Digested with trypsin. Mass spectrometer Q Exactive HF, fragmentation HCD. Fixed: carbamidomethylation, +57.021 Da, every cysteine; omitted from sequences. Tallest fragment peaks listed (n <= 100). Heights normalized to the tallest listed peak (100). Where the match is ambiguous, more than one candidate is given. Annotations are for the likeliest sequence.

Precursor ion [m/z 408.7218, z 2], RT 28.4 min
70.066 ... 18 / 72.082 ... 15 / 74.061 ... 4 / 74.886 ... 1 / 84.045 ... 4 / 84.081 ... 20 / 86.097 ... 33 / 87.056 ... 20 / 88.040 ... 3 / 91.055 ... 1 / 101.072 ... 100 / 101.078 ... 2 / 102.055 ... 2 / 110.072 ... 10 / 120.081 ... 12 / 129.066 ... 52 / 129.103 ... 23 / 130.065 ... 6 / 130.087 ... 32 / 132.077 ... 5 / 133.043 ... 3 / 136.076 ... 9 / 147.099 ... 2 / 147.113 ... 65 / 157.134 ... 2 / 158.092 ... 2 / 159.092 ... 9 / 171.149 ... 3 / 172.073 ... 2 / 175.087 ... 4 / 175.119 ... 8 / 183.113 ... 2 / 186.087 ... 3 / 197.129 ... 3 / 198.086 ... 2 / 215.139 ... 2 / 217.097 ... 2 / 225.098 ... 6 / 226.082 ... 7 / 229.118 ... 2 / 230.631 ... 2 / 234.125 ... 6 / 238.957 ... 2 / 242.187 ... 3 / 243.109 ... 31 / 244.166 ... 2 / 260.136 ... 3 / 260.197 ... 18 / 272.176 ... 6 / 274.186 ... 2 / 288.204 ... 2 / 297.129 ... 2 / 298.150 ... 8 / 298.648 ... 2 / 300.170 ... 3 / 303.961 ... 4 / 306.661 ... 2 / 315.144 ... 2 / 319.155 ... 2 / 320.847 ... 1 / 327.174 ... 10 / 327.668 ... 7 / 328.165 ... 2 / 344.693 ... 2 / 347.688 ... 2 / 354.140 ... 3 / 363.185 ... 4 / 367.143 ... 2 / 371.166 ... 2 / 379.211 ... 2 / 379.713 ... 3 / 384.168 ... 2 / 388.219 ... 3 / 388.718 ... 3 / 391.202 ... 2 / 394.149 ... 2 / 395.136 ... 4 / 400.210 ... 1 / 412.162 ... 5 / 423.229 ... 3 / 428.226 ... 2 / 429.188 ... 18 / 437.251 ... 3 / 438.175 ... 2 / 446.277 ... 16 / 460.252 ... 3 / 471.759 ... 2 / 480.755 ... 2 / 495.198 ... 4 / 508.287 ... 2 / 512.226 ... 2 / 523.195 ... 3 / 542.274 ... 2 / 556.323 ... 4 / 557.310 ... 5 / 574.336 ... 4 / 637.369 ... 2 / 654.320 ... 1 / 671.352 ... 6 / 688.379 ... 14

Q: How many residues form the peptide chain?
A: Peptide length = 7 residues.

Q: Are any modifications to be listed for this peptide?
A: Modifications to report: none.

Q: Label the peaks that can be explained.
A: imm Q-NH3 = 84.05 | imm K-NH3 = 84.08 | imm L/I = 86.10 | imm N = 87.06 | a2 = 101.07 | b2 = 129.07 | y1-H2O = 129.10 | y1-NH3 = 130.09 | y1 = 147.11 | int AN-CO = 158.09 | imm W = 159.09 | int AN = 186.09 | b3-H2O = 225.10 | b3-NH3 = 226.08 | y2-H2O = 242.19 | b3 = 243.11 | y2 = 260.20 | int WI-CO = 272.18 | int WI = 300.17 | int QW = 315.14 | y5 2+ = 344.69 | b4-NH3 = 354.14 | b4 = 371.17 | parent-NH3 2+ = 400.21 | int NQW = 429.19 | y3 = 446.28 | int NQWI = 542.27 | y4-H2O = 556.32 | y4-NH3 = 557.31 | y4 = 574.34 | y5-NH3 = 671.35 | y5 = 688.38

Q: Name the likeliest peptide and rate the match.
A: GANQWIK - 99%

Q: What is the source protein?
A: Pyruvate dehydrogenase E1 component subunit alpha, somatic form, mitochondrial (Pdha1, P35486), residues 379 to 385.

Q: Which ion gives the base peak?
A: m/z 101.072 corresponds to a2, i.e. the first 2 residues (GA), charge 1+, minus CO.